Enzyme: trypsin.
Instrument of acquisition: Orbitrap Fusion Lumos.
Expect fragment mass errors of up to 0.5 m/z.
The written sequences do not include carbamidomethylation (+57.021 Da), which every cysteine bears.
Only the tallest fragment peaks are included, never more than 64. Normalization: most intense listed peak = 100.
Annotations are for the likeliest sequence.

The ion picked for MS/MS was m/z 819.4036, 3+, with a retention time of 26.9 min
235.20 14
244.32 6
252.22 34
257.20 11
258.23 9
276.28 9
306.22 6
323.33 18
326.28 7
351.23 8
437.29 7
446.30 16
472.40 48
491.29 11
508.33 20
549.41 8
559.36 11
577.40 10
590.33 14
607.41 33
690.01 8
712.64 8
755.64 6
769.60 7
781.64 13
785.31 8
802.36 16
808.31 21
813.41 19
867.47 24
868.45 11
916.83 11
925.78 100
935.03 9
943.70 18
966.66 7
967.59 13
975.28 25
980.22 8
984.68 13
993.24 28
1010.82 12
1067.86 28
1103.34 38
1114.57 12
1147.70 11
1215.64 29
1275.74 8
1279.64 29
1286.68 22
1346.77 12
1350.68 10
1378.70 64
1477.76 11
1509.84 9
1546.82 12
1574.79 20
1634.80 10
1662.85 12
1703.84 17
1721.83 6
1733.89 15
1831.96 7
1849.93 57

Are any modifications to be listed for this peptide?
No.

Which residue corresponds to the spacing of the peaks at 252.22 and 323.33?
Delta = 71.11; match: alanine (A) (residue mass 71.04).

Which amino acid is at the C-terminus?
Lysine (K).

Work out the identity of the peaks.
276.28 is y2; 472.40 is y4; 984.68 is y8; 1147.70 is y9; 1275.74 is y10; 1346.77 is y11; 1509.84 is y12; 755.64 is y12 2+; 1849.93 is y15; 925.78 is y15 2+; 975.28 is y16 2+; 1010.82 is y17 2+; 1067.86 is y18 2+; 1103.34 is y19 2+; 781.64 is y20 3+; 252.22 is b2; 323.33 is b3; 437.29 is b4; 508.33 is b5; 607.41 is b6; 943.70 is b16 2+; 993.24 is b17 2+; 967.59 is y8-NH3; 1831.96 is y15-H2O; 235.20 is b2-NH3; 306.22 is b3-NH3; 491.29 is b5-NH3; 590.33 is b6-NH3

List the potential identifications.
NHANAVPNEYAQYRQEVPVEK (high)

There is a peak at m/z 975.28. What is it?
The ion at m/z 975.28 is y16 2+, corresponding to the last 16 residues (VPNEYAQYRQEVPVEK), charge 2+.

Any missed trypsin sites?
The missed-cleavage count is 1, with no cut after R14.

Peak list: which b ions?
b2, b3, b4, b5, b6, b16 and b17.

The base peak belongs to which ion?
The ion observed at m/z 925.78 is y15 2+. It represents the last 15 residues (PNEYAQYRQEVPVEK), charge 2+.